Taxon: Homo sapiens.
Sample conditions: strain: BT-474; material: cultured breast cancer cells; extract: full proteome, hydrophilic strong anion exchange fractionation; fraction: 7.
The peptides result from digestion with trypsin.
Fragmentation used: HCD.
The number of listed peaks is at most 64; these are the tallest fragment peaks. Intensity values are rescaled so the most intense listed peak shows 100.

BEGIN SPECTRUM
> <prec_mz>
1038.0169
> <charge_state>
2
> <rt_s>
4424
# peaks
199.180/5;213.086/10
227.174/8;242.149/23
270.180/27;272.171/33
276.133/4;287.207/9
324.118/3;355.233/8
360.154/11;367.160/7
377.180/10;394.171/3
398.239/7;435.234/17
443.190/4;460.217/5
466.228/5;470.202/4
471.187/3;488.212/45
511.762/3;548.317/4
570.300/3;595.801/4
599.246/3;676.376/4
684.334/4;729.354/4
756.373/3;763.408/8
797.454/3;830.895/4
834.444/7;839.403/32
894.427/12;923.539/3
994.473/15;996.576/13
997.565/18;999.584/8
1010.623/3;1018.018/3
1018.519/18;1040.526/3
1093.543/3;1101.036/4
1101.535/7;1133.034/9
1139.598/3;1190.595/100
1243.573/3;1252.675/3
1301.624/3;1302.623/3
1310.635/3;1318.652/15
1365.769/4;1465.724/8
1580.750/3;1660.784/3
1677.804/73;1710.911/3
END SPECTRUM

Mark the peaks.
y2 +PR 272.17, y3 +Y 435.23, y4 +L 548.32, y5 +Q 676.38, y6 +S 763.41, y7 +A 834.44, y8 +C(+57.02) 994.47, y9 +V 1093.54, y10 +P 1190.60, y10²⁺ 595.80, y11 +Q 1318.65, y12 +F 1465.72, y13 +D 1580.75, y14 +P 1677.80, y14²⁺ 839.40, b2 +(+43.01)-LL 270.18, b3 +Q 398.24, y11-NH3 1301.62, y14-NH3 1660.78, y14-NH3²⁺ 830.90, y15-H2O²⁺ 894.43, internal PD 213.09, internal LQ 242.15, internal FQ 276.13, internal PDF 360.15, internal QPDF 488.21, internal PDFQPV 684.33, y11-NH3 13C 1302.62

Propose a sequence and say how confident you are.
(+43.01)-LLQPDFQPVC(+57.02)ASQLYPR, very strong